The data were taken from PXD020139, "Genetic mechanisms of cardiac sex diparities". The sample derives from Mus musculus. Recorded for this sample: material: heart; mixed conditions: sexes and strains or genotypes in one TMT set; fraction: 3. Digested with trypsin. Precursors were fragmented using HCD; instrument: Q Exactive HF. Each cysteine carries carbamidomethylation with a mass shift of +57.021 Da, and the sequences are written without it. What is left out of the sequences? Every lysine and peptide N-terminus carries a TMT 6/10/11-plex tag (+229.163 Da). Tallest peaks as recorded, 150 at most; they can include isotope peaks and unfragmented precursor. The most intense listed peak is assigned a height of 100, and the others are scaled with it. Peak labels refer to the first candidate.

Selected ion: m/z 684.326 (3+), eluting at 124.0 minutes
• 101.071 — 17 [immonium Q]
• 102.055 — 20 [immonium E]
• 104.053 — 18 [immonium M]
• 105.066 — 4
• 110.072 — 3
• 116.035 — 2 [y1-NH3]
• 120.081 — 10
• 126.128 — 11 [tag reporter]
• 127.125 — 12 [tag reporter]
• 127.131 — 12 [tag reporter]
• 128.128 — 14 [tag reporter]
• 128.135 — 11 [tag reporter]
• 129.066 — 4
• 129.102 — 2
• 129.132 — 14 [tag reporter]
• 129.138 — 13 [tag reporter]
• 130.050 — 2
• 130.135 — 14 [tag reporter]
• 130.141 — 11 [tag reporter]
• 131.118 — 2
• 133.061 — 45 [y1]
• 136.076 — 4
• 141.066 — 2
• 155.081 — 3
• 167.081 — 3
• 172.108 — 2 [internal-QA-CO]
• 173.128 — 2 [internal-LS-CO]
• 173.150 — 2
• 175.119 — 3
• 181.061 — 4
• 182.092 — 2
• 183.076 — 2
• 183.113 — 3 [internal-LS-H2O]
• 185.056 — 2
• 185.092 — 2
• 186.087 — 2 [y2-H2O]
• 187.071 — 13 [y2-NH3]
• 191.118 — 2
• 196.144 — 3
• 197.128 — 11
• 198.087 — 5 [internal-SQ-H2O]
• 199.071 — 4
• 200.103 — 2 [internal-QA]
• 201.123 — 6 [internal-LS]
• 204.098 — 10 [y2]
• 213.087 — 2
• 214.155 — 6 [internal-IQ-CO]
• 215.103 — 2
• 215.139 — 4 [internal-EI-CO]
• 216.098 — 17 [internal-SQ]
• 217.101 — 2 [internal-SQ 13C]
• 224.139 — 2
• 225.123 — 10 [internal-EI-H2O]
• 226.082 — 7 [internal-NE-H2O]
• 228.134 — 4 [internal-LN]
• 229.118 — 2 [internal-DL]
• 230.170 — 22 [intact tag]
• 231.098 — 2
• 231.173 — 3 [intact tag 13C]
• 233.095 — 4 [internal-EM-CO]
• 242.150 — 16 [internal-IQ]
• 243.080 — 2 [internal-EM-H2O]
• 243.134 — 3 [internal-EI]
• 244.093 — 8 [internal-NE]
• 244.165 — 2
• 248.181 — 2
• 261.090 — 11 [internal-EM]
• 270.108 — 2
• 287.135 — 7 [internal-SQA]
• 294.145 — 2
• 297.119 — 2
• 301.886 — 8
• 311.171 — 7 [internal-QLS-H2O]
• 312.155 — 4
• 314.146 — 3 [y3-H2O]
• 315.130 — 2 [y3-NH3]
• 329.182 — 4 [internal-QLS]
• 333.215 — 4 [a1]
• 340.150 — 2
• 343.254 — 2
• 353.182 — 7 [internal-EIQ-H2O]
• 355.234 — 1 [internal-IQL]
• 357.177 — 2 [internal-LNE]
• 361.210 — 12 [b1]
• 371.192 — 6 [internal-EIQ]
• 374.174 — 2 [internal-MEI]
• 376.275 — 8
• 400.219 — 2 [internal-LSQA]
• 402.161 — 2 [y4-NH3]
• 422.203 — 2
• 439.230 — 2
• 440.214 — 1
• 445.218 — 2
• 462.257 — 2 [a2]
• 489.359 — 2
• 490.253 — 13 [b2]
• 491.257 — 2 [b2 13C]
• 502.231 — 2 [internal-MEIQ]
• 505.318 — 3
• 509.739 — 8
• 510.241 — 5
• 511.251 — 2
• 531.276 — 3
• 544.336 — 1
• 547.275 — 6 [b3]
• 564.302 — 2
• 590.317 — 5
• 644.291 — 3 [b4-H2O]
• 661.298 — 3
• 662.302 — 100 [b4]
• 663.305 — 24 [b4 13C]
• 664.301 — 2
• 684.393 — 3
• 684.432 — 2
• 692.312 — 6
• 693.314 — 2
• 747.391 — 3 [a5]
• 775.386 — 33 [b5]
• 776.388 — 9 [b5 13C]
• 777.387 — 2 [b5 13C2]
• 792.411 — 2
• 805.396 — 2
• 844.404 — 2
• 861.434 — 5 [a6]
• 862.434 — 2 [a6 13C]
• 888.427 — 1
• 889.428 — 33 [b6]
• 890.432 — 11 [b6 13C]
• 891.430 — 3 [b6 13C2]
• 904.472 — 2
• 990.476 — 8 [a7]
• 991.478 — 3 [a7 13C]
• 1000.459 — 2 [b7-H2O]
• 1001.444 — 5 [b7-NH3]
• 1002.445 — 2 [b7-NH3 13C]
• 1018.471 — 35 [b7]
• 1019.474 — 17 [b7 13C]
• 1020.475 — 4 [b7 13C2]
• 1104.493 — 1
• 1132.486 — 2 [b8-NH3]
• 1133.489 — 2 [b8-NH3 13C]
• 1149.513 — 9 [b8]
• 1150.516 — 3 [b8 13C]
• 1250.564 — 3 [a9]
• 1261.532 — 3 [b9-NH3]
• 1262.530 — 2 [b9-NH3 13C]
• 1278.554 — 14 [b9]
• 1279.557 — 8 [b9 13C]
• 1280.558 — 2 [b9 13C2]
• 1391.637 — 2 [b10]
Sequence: MEGDLNEMEIQLSQAN
Confidence in the match: secure, 99%
Next best: n/a
Modified residues: only the fixed ones
Calculated monoisotopic mass: 2049.9550 Da
Share of listed intensity explained: 82%
Backbone bonds with an ion: 12 of 15
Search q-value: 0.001
Cleavage: one end was not made by the enzyme